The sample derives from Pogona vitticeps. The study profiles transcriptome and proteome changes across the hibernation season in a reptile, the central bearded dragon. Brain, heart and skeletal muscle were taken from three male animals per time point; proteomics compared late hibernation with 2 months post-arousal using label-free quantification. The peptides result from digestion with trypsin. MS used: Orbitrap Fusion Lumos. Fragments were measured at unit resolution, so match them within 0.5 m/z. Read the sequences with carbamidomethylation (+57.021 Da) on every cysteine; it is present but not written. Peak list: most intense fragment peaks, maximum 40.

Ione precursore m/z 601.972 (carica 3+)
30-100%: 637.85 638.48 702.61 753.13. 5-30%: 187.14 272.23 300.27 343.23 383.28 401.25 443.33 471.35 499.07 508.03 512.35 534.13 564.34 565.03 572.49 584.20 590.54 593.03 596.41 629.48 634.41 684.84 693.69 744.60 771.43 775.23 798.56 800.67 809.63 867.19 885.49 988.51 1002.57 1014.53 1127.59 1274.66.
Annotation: 343.23 is y3; 471.35 is y4; 634.41 is y5; 771.43 is y6; 885.49 is y7; 443.33 is y7^2+; 1014.53 is y8; 508.03 is y8^2+; 1127.59 is y9; 564.34 is y9^2+; 1274.66 is y10; 637.85 is y10^2+; 702.61 is y11^2+; 753.13 is y12^2+; 809.63 is y13^2+; 867.19 is y14^2+; 187.14 is b2; 300.27 is b3; 401.25 is b4; 800.67 is y13-H2O^2+; 383.28 is b4-H2O; 512.35 is b5-H2O
Putative peptide: ADLTEFIENHYKAPR, probability 99%
Modifications: none
Molecular formula: C81H122N22O25
Share of listed intensity explained: 64%
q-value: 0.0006
Observed mass: 1802.894 Da